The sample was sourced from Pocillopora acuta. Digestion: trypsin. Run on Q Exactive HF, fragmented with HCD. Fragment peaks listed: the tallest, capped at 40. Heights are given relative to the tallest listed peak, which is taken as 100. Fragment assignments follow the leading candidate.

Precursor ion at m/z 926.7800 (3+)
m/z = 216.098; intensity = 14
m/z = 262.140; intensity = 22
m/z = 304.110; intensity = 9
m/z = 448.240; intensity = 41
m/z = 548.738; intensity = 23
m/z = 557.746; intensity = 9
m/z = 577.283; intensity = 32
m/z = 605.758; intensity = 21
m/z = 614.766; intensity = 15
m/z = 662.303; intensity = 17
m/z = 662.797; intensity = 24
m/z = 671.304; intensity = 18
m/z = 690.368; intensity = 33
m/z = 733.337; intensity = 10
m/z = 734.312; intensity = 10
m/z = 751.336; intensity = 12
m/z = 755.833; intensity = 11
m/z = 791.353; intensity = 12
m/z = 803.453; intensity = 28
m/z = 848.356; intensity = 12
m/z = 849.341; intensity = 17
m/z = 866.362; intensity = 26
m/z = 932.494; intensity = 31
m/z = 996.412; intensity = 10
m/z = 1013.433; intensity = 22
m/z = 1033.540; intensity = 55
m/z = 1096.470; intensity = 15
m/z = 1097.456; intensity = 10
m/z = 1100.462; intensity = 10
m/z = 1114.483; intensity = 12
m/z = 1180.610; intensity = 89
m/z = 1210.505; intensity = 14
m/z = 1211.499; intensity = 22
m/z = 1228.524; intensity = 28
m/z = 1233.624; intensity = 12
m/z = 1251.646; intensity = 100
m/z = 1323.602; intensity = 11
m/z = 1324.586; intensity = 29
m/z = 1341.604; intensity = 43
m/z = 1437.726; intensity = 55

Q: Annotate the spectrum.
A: 262.140 [y2]; 448.240 [y4]; 577.283 [y5]; 690.368 [y6]; 803.453 [y7]; 932.494 [y8]; 1033.540 [y9]; 1180.610 [y10]; 1251.646 [y11]; 1437.726 [y12]; 751.336 [b7]; 866.362 [b8]; 1013.433 [b9]; 1114.483 [b10]; 557.746 [b10 2+]; 1228.524 [b11]; 614.766 [b11 2+]; 1341.604 [b12]; 671.304 [b12 2+]; 734.312 [b7-NH3]; 848.356 [b8-H2O]; 849.341 [b8-NH3]; 996.412 [b9-NH3]; 1096.470 [b10-H2O]; 1097.456 [b10-NH3]; 548.738 [b10-H2O 2+]; 1210.505 [b11-H2O]; 1211.499 [b11-NH3]; 605.758 [b11-H2O 2+]; 1323.602 [b12-H2O]; 1324.586 [b12-NH3]; 662.303 [b12-H2O 2+]; 662.797 [b12-NH3 2+]; 755.833 [b13-NH3 2+]; 791.353 [b14-NH3 2+]; 216.098 [int TN]

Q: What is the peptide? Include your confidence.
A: QLHDAGEDFTNLWAFTELLESVDK (99%)

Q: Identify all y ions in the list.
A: y2, y4, y5, y6, y7, y8, y9, y10, y11 and y12.

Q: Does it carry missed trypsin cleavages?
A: None.